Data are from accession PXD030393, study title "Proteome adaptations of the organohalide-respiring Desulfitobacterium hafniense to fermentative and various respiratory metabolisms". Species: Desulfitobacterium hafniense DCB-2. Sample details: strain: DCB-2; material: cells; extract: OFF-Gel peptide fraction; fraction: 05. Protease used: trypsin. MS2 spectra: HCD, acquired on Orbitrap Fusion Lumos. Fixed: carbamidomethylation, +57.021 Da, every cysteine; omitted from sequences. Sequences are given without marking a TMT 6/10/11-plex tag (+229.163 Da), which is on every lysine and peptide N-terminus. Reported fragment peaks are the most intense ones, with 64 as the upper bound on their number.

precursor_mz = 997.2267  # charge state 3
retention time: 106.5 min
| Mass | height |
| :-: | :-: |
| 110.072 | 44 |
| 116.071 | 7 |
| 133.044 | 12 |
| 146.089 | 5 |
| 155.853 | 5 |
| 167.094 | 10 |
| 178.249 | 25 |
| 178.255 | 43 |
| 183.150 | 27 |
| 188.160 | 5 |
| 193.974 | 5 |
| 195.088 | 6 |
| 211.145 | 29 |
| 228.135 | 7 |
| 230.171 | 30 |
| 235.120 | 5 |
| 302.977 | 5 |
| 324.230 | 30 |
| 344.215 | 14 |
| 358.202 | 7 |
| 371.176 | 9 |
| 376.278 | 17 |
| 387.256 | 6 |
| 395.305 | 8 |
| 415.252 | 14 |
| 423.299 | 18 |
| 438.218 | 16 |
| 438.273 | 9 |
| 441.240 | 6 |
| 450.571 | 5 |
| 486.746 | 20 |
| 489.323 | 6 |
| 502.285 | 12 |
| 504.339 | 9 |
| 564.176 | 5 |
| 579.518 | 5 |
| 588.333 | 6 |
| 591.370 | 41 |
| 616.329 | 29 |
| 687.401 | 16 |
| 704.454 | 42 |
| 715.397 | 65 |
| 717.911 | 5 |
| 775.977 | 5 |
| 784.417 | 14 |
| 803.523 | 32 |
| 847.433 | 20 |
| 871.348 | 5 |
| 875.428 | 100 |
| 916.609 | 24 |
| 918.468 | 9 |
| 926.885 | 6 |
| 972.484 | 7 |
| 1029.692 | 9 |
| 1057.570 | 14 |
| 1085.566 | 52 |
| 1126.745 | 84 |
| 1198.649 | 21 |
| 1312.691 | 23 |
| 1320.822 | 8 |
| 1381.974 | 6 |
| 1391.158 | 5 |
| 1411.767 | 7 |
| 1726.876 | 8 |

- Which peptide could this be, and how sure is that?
  NASGGVCPLLNVEEGHPLLVISQK (prob. 0.99)

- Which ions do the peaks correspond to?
  110.072	imm. H
133.044	imm. C(cam)
167.094	internal GH-28
183.150	internal PL-28
195.088	internal GH
211.145	internal PL
228.135	internal LN
230.171	tag ion
235.120	internal HP
324.230	internal PLL
344.215	b1
371.176	internal CPL
376.278	y1
387.256	a2
415.252	b2
423.299	internal PLLV
438.273	internal PLLN
502.285	b3
504.339	y2
588.333	a5
591.370	y3
616.329	b5
687.401	a6
704.454	y4
715.397	b6
803.523	y5
847.433	a7
875.428	b7
916.609	y6
972.484	b8
1029.692	y7
1057.570	a9
1085.566	b9
1126.745	y8
1198.649	b10
1312.691	b11
1320.822	y10
1411.767	b12
1726.876	b15

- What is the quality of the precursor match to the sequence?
  Error in ppm: +3.7 (calculated m/z 997.2230).

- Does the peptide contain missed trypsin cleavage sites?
  Count: 0.